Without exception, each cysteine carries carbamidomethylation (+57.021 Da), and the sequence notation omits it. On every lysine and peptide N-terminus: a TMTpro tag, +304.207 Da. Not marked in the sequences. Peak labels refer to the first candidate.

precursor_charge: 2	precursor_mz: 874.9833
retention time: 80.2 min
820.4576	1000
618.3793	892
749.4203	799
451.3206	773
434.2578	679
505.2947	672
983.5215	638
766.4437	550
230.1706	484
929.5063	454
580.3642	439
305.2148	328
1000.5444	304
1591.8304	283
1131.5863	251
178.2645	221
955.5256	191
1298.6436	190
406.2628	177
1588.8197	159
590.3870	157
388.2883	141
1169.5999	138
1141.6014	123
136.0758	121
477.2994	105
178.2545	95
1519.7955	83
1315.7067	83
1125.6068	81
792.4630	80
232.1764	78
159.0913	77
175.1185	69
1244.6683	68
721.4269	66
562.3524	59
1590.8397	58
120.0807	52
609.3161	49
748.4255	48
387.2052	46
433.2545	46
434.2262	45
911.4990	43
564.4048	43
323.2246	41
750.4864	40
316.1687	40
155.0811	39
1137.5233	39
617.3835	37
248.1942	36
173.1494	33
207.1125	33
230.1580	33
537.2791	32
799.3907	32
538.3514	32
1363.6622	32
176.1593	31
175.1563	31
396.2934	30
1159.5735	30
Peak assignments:
y1 451.3206
y2 580.3642
y3 766.4437
y4 929.5063
y5 1000.5444
y6 1131.5863
y7 1244.6683
y8 1315.7067
b1 434.2578
b2 505.2947
b3 618.3793
b4 749.4203
b5 820.4576
b6 983.5215
b7 1169.5999
b8 1298.6436
y2-H2O 562.3524
y3-H2O 748.4255
y4-H2O 911.4990
a1 406.2628
a2 477.2994
a3 590.3870
a4 721.4269
a5 792.4630
a6 955.5256
a7 1141.6014
ALM internal 316.1687
ALMA internal 387.2052
Imm-Y 136.0758
Imm-W 159.0913
tag ion 305.2148
Top hit: EALMAYWEK [99%]
Modified residues: only the fixed ones
Molecular formula: C69[13C]14H127N13[15N]4O21S
Calculated monoisotopic mass: 1747.9464 Da
Mass error: +3.2 ppm
Bonds covered: 8 of 8
Source protein: Leiomodin-2 (Lmod2, Q3UHZ5)

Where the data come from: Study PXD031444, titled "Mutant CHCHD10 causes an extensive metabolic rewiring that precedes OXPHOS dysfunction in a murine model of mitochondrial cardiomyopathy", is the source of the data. Sample species: Mus musculus. Sample details: material: heart. Digestion protease: trypsin. Peptides were fragmented with HCD and the spectra were recorded on Orbitrap Fusion Lumos.